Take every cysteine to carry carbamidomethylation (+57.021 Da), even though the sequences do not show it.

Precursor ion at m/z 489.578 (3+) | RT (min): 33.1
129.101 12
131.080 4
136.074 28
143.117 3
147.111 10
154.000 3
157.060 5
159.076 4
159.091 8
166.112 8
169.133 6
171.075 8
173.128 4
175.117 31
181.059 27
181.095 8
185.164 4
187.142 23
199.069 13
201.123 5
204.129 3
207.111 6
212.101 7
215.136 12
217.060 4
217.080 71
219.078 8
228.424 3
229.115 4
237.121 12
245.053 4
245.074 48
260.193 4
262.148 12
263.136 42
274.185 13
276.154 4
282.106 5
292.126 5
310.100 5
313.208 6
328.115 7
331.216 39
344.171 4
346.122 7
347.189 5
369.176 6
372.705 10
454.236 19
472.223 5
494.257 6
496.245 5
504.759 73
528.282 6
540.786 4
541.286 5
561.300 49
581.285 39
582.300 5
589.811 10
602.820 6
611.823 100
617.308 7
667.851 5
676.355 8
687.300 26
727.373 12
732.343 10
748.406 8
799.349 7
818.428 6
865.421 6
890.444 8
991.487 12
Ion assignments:
136.07: imm(Y)
166.11: y2++
175.12: y1
187.14: internal TL-CO
215.14: internal TL
217.08: a2
245.07: b2
313.21: y2-H2O
331.22: y2
346.12: b3
372.71: y6++
454.24: y7++
496.25: y8-NH3++
504.76: y8++
528.28: y4-NH3
561.30: y9++
602.82: y10-H2O++
611.82: y10++
727.37: y6-NH3
890.44: y7-NH3
991.49: y8-NH3
Assignment: DETLTYAQVDRR (0.99)
Chemical formula: C61H99N19O23; Calculated mass: 1465.7161 Da; Matched intensity: 56%; Bond coverage: 7 of 11; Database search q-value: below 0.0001; Protein match: Long-chain fatty acid transport protein 2 (SLC27A2, O14975); Protein positions: 76-87; Precursor neutral mass: 1465.712 Da

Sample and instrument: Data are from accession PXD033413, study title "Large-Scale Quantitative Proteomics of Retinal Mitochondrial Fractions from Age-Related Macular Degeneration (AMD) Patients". The sample comes from Homo sapiens. Experimental condition: material: retinal pigment epithelium, organelle-enriched fraction; clinical group: no AMD (Minnesota Grading System stage 1). Enzymatic digestion was performed using trypsin. For these measurements the instrument was Orbitrap Fusion Lumos.